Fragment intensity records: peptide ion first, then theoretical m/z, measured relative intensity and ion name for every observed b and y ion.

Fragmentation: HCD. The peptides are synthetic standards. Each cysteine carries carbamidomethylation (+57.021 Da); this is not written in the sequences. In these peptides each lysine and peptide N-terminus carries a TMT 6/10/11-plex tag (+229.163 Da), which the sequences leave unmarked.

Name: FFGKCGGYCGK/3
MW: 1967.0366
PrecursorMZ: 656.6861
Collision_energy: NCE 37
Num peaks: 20
376.2757 57 y1
377.2386 59 b1
433.2972 42 y2
469.7968 16 b4^2+
524.3070 26 b2
549.8121 16 b5^2+
578.3229 18 b6^2+
581.3285 11 b3
593.3278 53 y3
606.8336 29 b7^2+
688.3653 22 b8^2+
694.3650 9 y8^2+
722.8757 56 y9^2+
756.3912 19 y4
768.3806 16 b9^2+
796.4099 98 y10^2+
813.4127 24 y5
870.4341 100 y6
1030.4647 37 y7
1375.7233 7 b8

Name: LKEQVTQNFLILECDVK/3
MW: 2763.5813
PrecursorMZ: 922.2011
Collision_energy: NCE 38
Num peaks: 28
343.2543 3 b1
350.7597 2 b2^2+
375.7045 2 y4^2+
376.2757 31 y1
415.2810 8 b3^2+
475.3441 39 y2
479.3103 19 b4^2+
528.8445 14 b5^2+
579.3683 15 b6^2+
590.3711 12 y3
643.3976 35 b7^2+
700.4191 100 b8^2+
750.4017 23 y4
773.9533 64 b9^2+
829.5547 3 b3
830.4954 32 b10^2+
879.4443 23 y5
887.0374 6 b11^2+
943.5794 1 b12^2+
957.6133 5 b4
992.5284 27 y6
1056.6818 5 b5
1105.6124 13 y7
1157.7294 3 b6
1218.6965 5 y8
1285.7880 2 b7
1365.7649 1 y9
1399.8309 2 b8

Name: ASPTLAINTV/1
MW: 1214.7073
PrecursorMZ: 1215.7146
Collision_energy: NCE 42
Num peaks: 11
118.0863 2 y1
219.1339 1 y2
301.2073 94 b1
388.2393 100 b2
485.2921 5 b3
586.3398 81 b4
630.3821 7 y6
699.4238 47 b5
770.4610 23 b6
883.5450 2 b7
997.5880 1 b8

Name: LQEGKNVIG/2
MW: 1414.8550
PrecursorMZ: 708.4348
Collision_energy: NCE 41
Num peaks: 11
343.2543 71 b1
471.3128 60 b2
507.8210 18 b5^2+
564.8425 100 b6^2+
614.3767 26 b7^2+
657.3769 24 b4
670.9188 7 b8^2+
759.4926 9 y5
816.5141 29 y6
945.5566 23 y7
1073.6152 32 y8

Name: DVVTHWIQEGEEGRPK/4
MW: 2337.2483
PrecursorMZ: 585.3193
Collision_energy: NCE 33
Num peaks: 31
237.1679 4 y2^2+
343.7292 26 y4^2+
345.1971 11 b1
376.2757 12 y1
391.2239 58 b5^2+
408.2505 10 y5^2+
444.2656 15 b2
472.7718 1 y6^2+
473.3285 25 y2
484.2636 32 b6^2+
501.2825 30 y7^2+
540.8056 8 b7^2+
543.3340 27 b3
565.6319 10 y12^3+
565.8038 31 y8^2+
599.3145 1 y13^3+
604.8349 6 b8^2+
622.6497 2 b14^3+
629.8331 90 y9^2+
644.3817 60 b4
686.3751 100 y10^2+
697.8669 2 b10^2+
762.3882 3 b11^2+
779.4148 46 y11^2+
781.4406 29 b5
826.9095 1 b12^2+
847.9442 2 y12^2+
967.5199 2 b6
1001.5577 3 y7
1130.6003 3 y8
1258.6589 2 y9

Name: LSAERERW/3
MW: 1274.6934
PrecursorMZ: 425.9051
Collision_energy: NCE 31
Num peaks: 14
205.0972 12 y1
323.6746 34 y4^2+
343.2543 40 b1
361.1983 29 y2
388.1959 3 y5^2+
393.7372 21 b5^2+
423.7145 3 y6^2+
430.2863 100 b2
458.2585 28 b6^2+
490.2408 38 y3
501.3234 76 b3
536.3090 12 b7^2+
630.3660 61 b4
933.4537 4 y7

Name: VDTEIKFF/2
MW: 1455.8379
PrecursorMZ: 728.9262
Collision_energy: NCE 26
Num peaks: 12
329.2386 49 b1
444.2656 100 b2
545.3132 25 b3
572.8525 79 b6^2+
646.3867 99 b7^2+
670.4125 33 y3
674.3558 47 b4
783.4966 35 y4
787.4399 35 b5
912.5392 15 y5
1013.5869 95 y6
1128.6139 64 y7

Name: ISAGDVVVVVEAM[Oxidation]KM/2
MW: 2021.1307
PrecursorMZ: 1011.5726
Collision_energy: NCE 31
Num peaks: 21
343.2543 51 b1
430.2863 26 b2
501.3234 22 b3
507.3162 19 y2
558.3448 14 b4
654.3516 4 y3
673.3718 100 b5
725.3887 19 y4
772.4402 41 b6
854.4313 14 y5
871.5087 48 b7
937.0471 27 b14^2+
953.4998 18 y6
970.5771 55 b8
1052.5681 15 y7
1069.6455 32 b9
1151.6366 11 y8
1168.7139 12 b10
1250.7050 8 y9
1297.7565 10 b11
1349.7734 10 y10

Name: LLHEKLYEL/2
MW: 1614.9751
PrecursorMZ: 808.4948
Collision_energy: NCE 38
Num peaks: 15
343.2543 100 b1
456.3383 60 b2
540.3525 68 b5^2+
580.8293 6 y7^2+
593.3973 29 b3
596.8945 52 b6^2+
637.3713 3 y8^2+
678.4262 40 b7^2+
722.4398 33 b4
742.9475 44 b8^2+
894.5498 27 y5
1023.5924 21 y6
1079.6978 2 b5
1160.6512 29 y7
1273.7354 21 y8

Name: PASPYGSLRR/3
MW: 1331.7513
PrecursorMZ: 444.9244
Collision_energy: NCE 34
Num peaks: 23
166.1137 1 y2^2+
175.1190 49 y1
222.6557 3 y3^2+
266.1717 5 y4^2+
294.6824 8 y5^2+
331.2201 2 y2
376.2141 1 y6^2+
398.2601 23 b2
424.7405 21 y7^2+
444.3041 4 y3
468.2565 11 y8^2+
485.2921 100 b3
503.7751 6 y9^2+
531.3362 4 y4
579.8271 26 b9^2+
745.4082 3 b5
751.4210 4 y6
802.4297 2 b6
848.4737 4 y7
889.4617 2 b7
935.5057 1 y8
1002.5458 1 b8
1006.5428 1 y9

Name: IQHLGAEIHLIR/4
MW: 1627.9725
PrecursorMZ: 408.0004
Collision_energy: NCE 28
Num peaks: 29
175.1190 18 y1
269.6766 52 y4^2+
288.2030 28 y2
304.6895 60 b3^2+
326.2187 32 y5^2+
343.2543 21 b1
361.2315 16 b4^2+
386.8962 9 y10^3+
389.7423 27 b5^2+
390.7400 11 y6^2+
401.2871 85 y3
410.2382 8 b9^3+
425.2608 24 b6^2+
426.2585 15 y7^2+
454.7693 73 y8^2+
471.3128 100 b2
489.7821 88 b7^2+
511.3113 24 y9^2+
538.3460 60 y4
546.3242 14 b8^2+
579.8408 4 y10^2+
608.3718 47 b3
614.8536 3 b9^2+
651.4301 17 y5
721.4558 2 b4
780.4727 10 y6
851.5098 4 y7
908.5312 10 y8
978.5570 2 b7

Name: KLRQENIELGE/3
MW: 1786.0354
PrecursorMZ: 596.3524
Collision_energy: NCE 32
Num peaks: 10
148.0604 15 y1
205.0819 27 y2
318.1660 5 y3
428.8103 2 b3^2+
557.3608 4 b5^2+
614.3823 24 b6^2+
670.9244 15 b7^2+
735.4457 100 b8^2+
791.9877 15 b9^2+
820.4984 10 b10^2+